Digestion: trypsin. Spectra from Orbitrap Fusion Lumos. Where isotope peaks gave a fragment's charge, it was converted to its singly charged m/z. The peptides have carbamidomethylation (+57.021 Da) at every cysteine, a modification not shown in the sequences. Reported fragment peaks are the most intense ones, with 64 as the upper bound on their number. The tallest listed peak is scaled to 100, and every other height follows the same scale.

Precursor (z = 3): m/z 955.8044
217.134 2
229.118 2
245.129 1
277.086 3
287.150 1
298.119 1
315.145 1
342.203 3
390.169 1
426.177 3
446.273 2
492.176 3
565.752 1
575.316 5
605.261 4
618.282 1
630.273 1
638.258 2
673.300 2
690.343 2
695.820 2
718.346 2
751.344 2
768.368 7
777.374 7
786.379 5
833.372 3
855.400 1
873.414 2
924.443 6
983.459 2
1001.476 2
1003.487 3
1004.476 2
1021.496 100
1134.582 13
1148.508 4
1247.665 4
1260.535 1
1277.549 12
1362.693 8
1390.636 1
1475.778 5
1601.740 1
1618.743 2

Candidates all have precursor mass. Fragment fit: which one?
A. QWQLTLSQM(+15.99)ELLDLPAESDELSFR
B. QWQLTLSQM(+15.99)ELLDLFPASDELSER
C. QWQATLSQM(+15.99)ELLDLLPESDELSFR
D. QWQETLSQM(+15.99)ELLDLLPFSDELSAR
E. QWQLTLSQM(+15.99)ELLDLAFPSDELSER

Option D. Per candidate, the matched b and y ions number 1 for A, 2 for B, 1 for C, 19 for D and 1 for E.

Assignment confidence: almost certain
Identified fragments:
217.134 internal PF-CO
229.118 internal LD
245.129 internal PF
277.086 internal M(+15.99)E
287.150 a2
298.119 b2-NH3
315.145 b2
342.203 internal LLD
390.169 internal M(+15.99)EL
426.177 b3-NH3
446.273 y4
492.176 internal SQM(+15.99)E
575.316 y5
673.300 b5
690.343 y6
768.368 b6-H2O
777.374 y7
786.379 b6
855.400 b7-H2O
873.414 b7
924.443 y8
983.459 b8-H2O
1001.476 b8
1003.487 y9-H2O
1004.476 y9-NH3
1021.496 y9
1134.582 y10
1148.508 b9
1247.665 y11
1277.549 b10
1362.693 y12
1390.636 b11
1475.778 y13
1618.743 b13